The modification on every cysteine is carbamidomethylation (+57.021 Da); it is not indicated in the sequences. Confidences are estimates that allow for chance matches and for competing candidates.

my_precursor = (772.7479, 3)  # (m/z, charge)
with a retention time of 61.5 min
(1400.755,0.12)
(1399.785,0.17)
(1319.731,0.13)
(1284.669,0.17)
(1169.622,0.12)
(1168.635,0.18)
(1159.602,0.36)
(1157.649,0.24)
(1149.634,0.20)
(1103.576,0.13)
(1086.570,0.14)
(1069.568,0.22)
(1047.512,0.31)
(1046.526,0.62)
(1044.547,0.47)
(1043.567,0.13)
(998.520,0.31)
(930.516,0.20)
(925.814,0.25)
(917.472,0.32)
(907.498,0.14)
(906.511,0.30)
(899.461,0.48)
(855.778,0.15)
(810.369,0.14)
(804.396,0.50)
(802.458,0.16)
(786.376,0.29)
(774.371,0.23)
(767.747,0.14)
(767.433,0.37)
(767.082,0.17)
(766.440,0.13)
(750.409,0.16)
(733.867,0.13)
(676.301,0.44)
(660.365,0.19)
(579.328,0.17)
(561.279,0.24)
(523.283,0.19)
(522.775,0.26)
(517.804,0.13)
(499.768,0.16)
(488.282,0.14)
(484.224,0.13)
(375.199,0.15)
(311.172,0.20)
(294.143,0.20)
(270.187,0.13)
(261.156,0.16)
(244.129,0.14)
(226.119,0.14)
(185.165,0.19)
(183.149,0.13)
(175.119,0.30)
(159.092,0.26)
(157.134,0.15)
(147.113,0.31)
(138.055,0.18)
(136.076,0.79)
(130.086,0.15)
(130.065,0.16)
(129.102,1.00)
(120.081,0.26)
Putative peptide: LRPASQ(+0.98)LYNIIEIKDANSNR, fairly confident
Modifications: deamidation on Q6; Calculated mass: 2315.2234 Da; Matched intensity: 44%; Bonds covered: 11 of 19; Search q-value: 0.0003; Neutral mass: 2315.222 Da; Order taken from the database: L1-R2, P3-L7, A16-N19
What each peak is: 136.076 -> immonium Y | 1046.526 -> y(9) | 804.396 -> y(7) | 899.461 -> y(8)-H2O | 1044.547 -> b(9) | 676.301 -> y(6) | 767.433 -> b(7) | 1159.602 -> y(10) | 917.472 -> y(8) | 175.119 -> y(1) | 786.376 -> y(7)-H2O | 522.775 -> b(9)^2+ | 561.279 -> y(5) | 1157.649 -> b(10) | 930.516 -> b(8) | 579.328 -> b(10)^2+ | 1399.785 -> b(12) | 767.082 -> precursor-NH3^3+ | 750.409 -> b(7)-NH3 | 244.129 -> internal KD | 270.187 -> b(2)

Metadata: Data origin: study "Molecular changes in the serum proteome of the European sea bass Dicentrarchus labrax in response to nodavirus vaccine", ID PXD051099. This sample is of Dicentrarchus labrax origin. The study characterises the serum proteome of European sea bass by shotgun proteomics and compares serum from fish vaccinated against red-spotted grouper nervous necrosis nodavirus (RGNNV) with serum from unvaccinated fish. Sample conditions: material: blood serum. The digestion used trypsin. Source instrument: Orbitrap Exploris 480.